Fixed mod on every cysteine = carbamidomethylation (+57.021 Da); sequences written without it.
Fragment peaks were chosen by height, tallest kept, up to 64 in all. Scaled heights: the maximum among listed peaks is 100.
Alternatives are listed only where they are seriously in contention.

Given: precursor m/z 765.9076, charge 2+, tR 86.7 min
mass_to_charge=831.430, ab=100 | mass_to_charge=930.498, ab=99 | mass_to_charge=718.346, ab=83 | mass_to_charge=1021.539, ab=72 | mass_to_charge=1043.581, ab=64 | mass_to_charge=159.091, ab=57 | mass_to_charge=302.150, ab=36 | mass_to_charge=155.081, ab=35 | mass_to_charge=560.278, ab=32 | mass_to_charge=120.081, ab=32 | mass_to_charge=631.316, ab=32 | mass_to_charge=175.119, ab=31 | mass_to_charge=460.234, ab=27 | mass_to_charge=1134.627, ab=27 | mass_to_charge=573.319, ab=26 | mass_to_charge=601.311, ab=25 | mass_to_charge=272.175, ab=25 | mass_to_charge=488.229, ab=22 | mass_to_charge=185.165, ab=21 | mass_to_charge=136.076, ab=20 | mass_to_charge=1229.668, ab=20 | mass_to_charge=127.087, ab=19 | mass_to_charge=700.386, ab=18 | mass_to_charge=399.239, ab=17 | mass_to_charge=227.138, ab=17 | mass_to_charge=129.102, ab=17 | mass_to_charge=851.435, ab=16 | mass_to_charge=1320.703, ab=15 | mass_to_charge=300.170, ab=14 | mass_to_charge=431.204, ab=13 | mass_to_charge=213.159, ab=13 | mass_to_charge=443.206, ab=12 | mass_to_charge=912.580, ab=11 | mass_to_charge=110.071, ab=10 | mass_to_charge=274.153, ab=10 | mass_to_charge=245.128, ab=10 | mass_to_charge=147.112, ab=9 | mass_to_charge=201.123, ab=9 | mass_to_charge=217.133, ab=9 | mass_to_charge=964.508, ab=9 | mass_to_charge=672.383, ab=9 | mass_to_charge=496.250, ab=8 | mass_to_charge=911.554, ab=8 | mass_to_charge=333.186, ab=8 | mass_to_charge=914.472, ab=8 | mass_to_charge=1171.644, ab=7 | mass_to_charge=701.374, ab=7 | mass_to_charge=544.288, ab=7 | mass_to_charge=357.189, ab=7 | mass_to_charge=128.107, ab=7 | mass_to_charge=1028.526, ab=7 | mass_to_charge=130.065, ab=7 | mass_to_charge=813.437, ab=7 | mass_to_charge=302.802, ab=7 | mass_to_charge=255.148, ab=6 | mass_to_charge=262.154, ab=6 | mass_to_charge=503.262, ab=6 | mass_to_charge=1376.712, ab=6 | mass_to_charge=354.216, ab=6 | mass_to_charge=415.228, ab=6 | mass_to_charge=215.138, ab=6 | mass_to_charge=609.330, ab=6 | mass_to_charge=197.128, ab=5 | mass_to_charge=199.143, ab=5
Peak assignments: y1 +R (175.12), y5 (503.26), y6 +G (560.28), y7 +A (631.32), y8 +S (718.35), y9 +L (831.43), y10 +V (930.50), y11 +L (1043.58), y12 +W (1229.67), b2 +GP (155.08), b3 +F (302.15), b4 +W (488.23), b5 +L (601.31), b6 +V (700.39), y3-H2O (357.19), a2 (127.09), a3 (274.15), a4 (460.23), a5 (573.32), a6 (672.38), internal LV-CO (185.17), internal LS (201.12), internal LV (213.16), internal PF-CO (217.13), internal PF (245.13), internal WL-CO (272.18), internal WL (300.17), internal WLV (399.24), internal PFW (431.20), internal PFWL (544.29), immonium F (120.08), immonium W (159.09)
Proposed peptides:
1. GPFWLVLSAGGAAER	99%
Modified residues: none; Elemental formula: C71H107N19O19; Monoisotopic mass: 1529.7991 Da; Backbone bonds with an ion: 10 of 14; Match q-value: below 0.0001

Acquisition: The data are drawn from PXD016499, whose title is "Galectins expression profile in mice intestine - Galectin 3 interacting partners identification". The analysed material came from Mus musculus. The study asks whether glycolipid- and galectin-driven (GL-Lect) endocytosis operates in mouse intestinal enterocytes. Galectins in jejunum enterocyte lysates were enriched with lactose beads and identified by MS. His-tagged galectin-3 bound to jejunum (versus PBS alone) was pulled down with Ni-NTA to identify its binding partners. Sample conditions: strain: C57BL/6; material: jejunum enterocytes. Peptides were generated by digestion with trypsin. The experiment used HCD for fragmentation.